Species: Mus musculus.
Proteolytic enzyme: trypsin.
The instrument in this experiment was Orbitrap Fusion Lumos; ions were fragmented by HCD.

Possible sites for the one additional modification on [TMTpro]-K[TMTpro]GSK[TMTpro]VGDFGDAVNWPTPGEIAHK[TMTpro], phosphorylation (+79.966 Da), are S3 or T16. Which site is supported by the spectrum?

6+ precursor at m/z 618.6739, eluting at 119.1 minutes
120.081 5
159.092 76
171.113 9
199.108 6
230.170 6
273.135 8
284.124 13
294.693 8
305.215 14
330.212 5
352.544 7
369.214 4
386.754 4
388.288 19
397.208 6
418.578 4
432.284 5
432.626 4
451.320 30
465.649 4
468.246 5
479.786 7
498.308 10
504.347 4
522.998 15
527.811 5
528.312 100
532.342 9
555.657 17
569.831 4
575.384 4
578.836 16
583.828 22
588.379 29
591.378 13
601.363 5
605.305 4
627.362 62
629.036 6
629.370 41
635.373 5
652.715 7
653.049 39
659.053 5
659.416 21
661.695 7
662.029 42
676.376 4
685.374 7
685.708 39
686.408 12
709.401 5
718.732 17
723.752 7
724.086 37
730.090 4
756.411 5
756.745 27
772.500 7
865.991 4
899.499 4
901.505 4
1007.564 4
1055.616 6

[TMTpro]-K[TMTpro]GS[Phospho]K[TMTpro]VGDFGDAVNWPTPGEIAHK[TMTpro], with S3 as the site. Compatible with y9++ at 627.362, b10+++ at 662.029 and b11+++ at 685.708: S3. Not compatible: T16.

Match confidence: 98%
Fragment matches:
120.081  imm(F)
159.092  imm(W)
171.113  int. AV
199.108  int. PT
284.124  int. PGE
294.693  y2++
305.215  whole tag
330.212  y3++
352.544  y7+++
386.754  y4++
397.208  int. PGEI
418.578  y9+++
432.284  b3-H3PO4++
451.320  y1+
468.246  int. PGEIA
479.786  y6++
498.308  b5+++
528.312  y7++
555.657  b7+++
569.831  y8-H2O++
578.836  y8++
588.379  y2+
605.305  int. PGEIAH
627.362  y9++
659.416  y3+
662.029  b10+++
685.708  b11+++
718.732  b12+++
756.745  b13+++
772.500  y4+
1055.616  y7+